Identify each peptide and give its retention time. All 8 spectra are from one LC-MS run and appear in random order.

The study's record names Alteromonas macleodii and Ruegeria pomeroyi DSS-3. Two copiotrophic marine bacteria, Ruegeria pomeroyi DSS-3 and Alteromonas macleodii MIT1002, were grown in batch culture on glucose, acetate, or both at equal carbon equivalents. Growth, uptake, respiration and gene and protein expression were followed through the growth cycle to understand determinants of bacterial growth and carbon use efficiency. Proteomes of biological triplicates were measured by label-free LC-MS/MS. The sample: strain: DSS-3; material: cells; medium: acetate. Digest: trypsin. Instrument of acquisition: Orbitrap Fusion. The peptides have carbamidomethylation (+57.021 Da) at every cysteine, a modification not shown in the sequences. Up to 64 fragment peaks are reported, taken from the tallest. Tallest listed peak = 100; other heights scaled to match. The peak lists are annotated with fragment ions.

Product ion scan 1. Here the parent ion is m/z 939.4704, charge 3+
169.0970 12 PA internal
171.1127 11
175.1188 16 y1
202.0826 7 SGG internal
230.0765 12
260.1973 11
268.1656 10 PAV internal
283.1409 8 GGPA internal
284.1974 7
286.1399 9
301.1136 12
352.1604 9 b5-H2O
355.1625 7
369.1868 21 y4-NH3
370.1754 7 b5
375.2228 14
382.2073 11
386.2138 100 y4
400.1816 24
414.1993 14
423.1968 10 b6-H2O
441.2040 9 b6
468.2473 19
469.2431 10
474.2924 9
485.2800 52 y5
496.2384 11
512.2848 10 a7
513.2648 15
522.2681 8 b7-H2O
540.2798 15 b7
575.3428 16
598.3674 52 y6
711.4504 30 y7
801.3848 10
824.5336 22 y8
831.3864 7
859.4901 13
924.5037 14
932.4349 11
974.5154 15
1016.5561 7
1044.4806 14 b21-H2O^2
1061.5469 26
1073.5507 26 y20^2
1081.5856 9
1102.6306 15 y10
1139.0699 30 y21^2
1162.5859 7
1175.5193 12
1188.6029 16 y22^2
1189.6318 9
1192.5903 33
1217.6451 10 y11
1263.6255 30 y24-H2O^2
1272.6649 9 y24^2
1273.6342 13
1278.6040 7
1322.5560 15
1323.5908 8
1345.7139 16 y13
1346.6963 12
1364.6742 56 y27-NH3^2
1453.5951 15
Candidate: ASGGPAVMPDRVFADGADYDLLLVPGGR
Confidence in the match: 99%
Probable second peptide in the scan: VADNITAMSDGNLTVDLK [z=2] - b2 171.11 | y2 260.20 | b3 286.14 | y3 375.22 | b4 400.18 | y4 474.29 | b5 513.26 | y5 575.34 | y8 859.49 | y9 974.52 | y10 1061.55 | y11 1192.59
Eluted at 122.1 min

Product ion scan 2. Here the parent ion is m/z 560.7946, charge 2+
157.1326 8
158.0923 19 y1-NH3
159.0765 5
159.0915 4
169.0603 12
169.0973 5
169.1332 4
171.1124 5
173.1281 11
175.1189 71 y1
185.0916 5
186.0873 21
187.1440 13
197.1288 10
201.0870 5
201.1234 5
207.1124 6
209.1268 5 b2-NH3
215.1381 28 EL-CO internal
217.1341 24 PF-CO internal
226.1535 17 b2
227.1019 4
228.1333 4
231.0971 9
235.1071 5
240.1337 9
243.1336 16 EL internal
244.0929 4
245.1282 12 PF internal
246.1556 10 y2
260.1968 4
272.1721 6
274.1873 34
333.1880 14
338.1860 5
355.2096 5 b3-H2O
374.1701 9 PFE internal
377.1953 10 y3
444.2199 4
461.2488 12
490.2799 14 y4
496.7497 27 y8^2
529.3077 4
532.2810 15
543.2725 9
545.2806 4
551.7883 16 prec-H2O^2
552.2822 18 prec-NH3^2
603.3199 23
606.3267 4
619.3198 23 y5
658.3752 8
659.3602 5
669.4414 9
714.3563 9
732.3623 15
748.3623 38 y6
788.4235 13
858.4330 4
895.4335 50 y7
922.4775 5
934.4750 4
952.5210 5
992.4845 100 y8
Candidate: KPFEELMAR
Confidence in the match: 99%
Eluted at 66.6 min

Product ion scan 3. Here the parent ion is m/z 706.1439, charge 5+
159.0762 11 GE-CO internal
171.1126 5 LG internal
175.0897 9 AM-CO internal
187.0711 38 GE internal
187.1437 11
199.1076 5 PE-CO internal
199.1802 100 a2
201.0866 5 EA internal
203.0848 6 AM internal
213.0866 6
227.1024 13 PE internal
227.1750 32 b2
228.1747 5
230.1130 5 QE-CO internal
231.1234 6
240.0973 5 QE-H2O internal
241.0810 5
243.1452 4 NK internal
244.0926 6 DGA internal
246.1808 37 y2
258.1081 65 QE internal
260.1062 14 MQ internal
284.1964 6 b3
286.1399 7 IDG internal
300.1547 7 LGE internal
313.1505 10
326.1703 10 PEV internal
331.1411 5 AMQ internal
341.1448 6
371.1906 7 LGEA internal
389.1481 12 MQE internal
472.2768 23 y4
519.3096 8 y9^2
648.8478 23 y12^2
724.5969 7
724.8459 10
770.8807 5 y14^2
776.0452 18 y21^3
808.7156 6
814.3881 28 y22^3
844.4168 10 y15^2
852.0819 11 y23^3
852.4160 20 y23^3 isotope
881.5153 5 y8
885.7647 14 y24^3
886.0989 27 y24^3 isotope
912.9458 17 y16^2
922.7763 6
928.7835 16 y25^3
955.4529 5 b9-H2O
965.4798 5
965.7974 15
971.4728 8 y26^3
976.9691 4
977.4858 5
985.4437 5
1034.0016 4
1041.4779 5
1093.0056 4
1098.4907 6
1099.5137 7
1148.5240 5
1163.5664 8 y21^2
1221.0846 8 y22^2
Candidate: LLGEAMQETIDGAMNKHFEDSGDRPALQPEVK
Confidence in the match: 99%
Eluted at 107.3 min

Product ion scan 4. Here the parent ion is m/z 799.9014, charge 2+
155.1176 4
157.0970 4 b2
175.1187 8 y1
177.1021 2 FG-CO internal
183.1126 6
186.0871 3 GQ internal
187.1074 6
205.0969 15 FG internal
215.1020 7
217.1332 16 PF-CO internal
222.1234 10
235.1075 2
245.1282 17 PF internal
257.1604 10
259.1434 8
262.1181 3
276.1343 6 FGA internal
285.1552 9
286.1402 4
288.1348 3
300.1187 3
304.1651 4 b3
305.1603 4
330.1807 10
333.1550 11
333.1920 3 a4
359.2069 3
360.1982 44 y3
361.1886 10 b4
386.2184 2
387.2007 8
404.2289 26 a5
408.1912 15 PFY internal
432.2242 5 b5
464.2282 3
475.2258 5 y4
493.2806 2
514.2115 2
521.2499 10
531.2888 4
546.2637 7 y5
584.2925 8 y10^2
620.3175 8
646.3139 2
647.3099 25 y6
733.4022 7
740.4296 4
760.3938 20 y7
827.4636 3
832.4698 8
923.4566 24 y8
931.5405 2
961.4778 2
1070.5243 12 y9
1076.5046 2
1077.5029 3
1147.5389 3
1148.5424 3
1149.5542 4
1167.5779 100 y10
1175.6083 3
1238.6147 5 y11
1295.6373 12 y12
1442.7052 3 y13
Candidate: GVFGAPFYITADGQR
Confidence in the match: 99%
Probable second peptide in the scan: AALKDAGISPSDVDEVVLVGGMTR [z=3] - y4 464.23 | y5 521.25 | y6 620.32 | y7 733.40 | b8 740.43 | b9 827.46 | y8 832.47 | y9 931.54 | y11 1175.61
Eluted at 108.0 min

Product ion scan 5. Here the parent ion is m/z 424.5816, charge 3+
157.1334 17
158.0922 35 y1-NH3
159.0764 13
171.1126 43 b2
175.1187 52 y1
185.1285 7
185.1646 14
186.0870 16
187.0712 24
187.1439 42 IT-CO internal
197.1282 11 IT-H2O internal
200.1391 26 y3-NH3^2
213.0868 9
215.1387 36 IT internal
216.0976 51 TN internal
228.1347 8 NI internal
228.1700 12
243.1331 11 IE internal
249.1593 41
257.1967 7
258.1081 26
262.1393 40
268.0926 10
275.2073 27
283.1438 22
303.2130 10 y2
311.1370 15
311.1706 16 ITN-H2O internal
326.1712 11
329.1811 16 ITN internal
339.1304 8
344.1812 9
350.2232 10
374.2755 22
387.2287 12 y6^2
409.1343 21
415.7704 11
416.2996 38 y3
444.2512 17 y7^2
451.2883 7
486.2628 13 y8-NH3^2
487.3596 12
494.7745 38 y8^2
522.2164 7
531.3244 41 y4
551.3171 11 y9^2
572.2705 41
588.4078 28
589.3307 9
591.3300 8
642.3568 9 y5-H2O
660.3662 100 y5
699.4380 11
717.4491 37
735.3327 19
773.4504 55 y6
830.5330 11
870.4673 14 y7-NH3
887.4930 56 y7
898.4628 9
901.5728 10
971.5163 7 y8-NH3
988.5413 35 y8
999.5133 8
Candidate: AVITNIEDLKR
Confidence in the match: 99%
Eluted at 70.3 min

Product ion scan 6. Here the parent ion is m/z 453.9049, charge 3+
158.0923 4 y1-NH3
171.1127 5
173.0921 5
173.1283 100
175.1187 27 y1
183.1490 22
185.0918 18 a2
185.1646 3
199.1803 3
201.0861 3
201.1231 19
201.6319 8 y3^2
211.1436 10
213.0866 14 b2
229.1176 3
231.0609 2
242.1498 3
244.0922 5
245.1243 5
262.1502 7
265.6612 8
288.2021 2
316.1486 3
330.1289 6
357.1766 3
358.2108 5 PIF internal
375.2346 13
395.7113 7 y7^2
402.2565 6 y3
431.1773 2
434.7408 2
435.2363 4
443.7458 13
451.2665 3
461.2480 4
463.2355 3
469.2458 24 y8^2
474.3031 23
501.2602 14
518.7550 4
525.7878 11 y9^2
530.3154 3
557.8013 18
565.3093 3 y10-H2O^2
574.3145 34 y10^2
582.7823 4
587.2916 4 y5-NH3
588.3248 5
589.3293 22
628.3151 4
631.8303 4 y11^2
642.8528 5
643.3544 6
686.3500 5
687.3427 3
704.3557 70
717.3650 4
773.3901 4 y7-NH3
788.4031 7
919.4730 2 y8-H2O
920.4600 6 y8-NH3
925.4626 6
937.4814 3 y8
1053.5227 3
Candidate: PDPIFSVSDARR
Confidence in the match: 99%
Eluted at 69.9 min

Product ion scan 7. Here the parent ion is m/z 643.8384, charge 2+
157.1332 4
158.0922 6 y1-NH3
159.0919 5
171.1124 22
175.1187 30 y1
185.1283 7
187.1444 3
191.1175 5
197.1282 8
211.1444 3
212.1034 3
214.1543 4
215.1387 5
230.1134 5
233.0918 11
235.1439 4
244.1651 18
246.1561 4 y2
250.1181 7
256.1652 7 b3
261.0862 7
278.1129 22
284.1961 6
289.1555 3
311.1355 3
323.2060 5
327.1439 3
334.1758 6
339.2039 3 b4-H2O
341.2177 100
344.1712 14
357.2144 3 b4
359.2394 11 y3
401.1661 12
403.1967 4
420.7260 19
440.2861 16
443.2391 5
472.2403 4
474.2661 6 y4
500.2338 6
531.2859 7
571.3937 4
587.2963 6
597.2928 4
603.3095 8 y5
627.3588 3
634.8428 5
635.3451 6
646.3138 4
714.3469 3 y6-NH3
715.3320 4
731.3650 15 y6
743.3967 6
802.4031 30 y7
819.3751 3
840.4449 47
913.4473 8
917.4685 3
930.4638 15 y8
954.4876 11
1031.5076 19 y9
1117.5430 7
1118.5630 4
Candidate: AALTQAQEDLAR
Confidence in the match: 99%
Probable second peptide in the scan: AVYNPTSDVPPK [z=2] - b2 171.11 | y2 244.17 | b3 334.18 | y3 341.22 | y4 440.29 | b6 646.31 | y7 743.40 | y8 840.44 | y9 954.49
Eluted at 63.3 min

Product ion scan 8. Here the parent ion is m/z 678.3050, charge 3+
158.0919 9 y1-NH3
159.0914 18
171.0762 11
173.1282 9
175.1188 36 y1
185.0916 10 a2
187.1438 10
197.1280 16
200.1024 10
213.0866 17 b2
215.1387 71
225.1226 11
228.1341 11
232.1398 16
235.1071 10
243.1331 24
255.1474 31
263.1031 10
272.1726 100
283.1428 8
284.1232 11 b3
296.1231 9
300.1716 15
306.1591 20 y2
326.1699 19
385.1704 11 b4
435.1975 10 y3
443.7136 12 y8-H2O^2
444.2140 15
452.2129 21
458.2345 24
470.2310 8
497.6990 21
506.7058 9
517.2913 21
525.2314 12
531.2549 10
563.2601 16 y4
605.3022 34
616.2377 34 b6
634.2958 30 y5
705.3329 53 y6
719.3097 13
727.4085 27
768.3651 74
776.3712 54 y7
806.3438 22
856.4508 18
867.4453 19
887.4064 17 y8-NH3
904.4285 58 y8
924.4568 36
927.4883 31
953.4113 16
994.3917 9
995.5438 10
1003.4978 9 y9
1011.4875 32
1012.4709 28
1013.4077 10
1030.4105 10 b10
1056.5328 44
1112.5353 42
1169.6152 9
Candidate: DPATCAPDTTVQAAAQEMR
Confidence in the match: 99%
Probable second peptide in the scan: ELTSGVYFGEPR [z=2] - b2 243.13 | y2 272.17 | y4 458.23 | y5 605.30 | y6 768.37 | y8 924.46 | y9 1011.49 | y10 1112.54
Eluted at 81.5 min